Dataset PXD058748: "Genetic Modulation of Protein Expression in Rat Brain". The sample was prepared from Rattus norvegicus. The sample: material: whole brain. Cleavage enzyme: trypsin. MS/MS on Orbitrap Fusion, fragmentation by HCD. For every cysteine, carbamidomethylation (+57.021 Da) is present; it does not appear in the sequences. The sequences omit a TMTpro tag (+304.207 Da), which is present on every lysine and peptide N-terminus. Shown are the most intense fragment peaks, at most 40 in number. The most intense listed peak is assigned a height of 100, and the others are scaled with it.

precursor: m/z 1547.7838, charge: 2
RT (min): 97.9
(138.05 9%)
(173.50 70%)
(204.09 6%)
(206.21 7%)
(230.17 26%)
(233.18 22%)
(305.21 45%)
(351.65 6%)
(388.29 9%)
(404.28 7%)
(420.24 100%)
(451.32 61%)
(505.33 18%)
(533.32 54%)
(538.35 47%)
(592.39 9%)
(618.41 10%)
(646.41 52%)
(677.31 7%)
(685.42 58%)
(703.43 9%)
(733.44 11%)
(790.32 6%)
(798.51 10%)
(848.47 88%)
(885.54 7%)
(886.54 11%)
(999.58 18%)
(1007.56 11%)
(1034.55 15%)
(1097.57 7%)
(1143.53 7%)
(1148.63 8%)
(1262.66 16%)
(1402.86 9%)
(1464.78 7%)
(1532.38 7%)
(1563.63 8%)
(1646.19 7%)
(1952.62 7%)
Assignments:
- 451.32: y1 +K
- 538.35: y2 +S
- 685.42: y3 +F
- 798.51: y4 +I
- 885.54: y5 +S
- 999.58: y6 +N
- 420.24: b1 +D
- 533.32: b2 +L
- 646.41: b3 +L
- 733.44: b4 +S
- 848.47: b5 +D
- 1034.55: b6 +W
- 1262.66: b8 +LD
- 505.33: a2
- 618.41: a3
- 305.21: cleaved tag
ID: DLLSDWLDSTGGSEVTDNSIFSK
Reliability: very strong, 99%
PTMs: only the fixed ones | Calculated monoisotopic mass: 3093.5639 Da | Mass error: -3.5 ppm | Bonds covered: 13 of 22 | Measured neutral mass: 3093.553 Da | Order taken from the database: L7-D8, S9-D17